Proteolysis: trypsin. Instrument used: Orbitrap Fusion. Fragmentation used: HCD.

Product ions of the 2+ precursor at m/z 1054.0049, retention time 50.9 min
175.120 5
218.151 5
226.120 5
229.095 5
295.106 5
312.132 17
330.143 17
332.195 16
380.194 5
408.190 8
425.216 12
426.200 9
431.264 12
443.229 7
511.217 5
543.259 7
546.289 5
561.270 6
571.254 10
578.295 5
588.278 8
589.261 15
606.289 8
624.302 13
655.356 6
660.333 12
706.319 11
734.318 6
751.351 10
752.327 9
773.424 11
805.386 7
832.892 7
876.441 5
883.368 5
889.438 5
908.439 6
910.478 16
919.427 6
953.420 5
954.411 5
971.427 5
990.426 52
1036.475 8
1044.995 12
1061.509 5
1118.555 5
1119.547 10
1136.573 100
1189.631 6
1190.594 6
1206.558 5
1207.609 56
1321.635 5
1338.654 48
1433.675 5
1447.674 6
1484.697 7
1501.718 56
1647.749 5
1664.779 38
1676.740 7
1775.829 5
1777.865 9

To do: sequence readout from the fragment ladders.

The neutral mass is 2105.995 Da for the 2+ precursor at m/z 1054.0049.

Take water plus a proton (19.018) as the start and read the y series from the C-terminus:
y2 218.151: +199.133 = maybe A + K; order not shown
y3 332.195: +114.044 = N
y4 431.264: +99.069 = V
y5 546.289: +115.025 = D
y6 660.333: +114.044 = N
y7 773.424: +113.091 = L/I
y8 910.478: +137.054 = H
y10 1136.573: +226.095 = maybe E + P; order not shown
y11 1207.609: +71.036 = A
y12 1338.654: +131.045 = M
y13 1501.718: +163.064 = Y
y14 1664.779: +163.061 = Y
y15 1777.865: +113.086 = L/I
Step from the final y ion to the whole peptide (MH+): 329.14 = residues not identified by this step

b ladder, starting at 1.007 for a proton, read from the N-terminus:
b? 229.095: +228.088 = maybe M + P, or N + N; order not shown
b? 330.143: +101.048 = T
b? 443.229: +113.086 = L/I
b? 606.289: +163.060 = Y
b? 971.427: +365.138 = residues not identified by this step
b? 1447.674: +476.247 = residues not identified by this step
b? 1676.740: +229.066 = maybe D + N; order not shown

These singly charged ions give only part of the sequence: <228.088>TLYYMA<226.095>HLNDVN<199.133>. Any L could be I.

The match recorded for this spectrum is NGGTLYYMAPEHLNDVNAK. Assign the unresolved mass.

228.088 Da is NGG, whose residues add up to 228.086.
226.095 Da is PE, whose residues add up to 226.095.
199.133 Da is AK, whose residues add up to 199.132.
The whole peptide comes to 2105.984 Da, against 2105.995 measured.

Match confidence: high
What each peak is:
y2: 218.151
b3: 229.095
b4-H2O: 312.132
b4: 330.143
y3: 332.195
internal EHL: 380.194
b5-H2O: 425.216
b5-NH3: 426.200
y4: 431.264
b5: 443.229
y5: 546.289
a6: 578.295
b6-H2O: 588.278
b6-NH3: 589.261
b6: 606.289
y6: 660.333
internal PEHLND: 706.319
y13(2+): 751.351
b7-NH3: 752.327
y7: 773.424
y14(2+): 832.892
b8-NH3: 883.368
y15(2+): 889.438
y8: 910.478
b9-H2O: 953.420
b9-NH3: 954.411
b9: 971.427
parent-H2O(2+): 1044.995
y10-H2O: 1118.555
y10-NH3: 1119.547
y10: 1136.573
y11-NH3: 1190.594
y11: 1207.609
y12-NH3: 1321.635
y12: 1338.654
b13: 1447.674
y13-NH3: 1484.697
y13: 1501.718
y14-NH3: 1647.749
y14: 1664.779
b15: 1676.740
b16: 1775.829
y15: 1777.865